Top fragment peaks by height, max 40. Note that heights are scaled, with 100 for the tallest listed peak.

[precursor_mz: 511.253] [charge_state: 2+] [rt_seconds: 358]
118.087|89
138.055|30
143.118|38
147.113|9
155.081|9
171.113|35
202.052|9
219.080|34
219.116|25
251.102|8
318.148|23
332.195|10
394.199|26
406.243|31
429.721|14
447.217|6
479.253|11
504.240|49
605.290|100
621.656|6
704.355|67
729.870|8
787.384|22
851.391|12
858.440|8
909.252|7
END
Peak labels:
147.113,y1
332.195,y3
447.217,y4
504.240,y5
605.290,y6
704.355,y7
851.391,y8
171.113,b2
318.148,b3
143.118,a2
479.253,prec-64^2
219.080,int AM(ox)
Interpretation: VAM(ox)VTGDNAK
Estimated probability: 99%
Could also be: none
Modifications: oxidation on M3 | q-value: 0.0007

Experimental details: The sample analysed here came from Clostridioides difficile 630. Recorded for this sample: strain: 630Δerm; genotype: wild type; material: cells; medium: brain heart infusion; treatment: none (control, before nisin); time: 0 min; extract: membrane fraction; method: Q Exactive, top10 DDA. Protein cleavage by trypsin. Tandem mass spectra were obtained by HCD.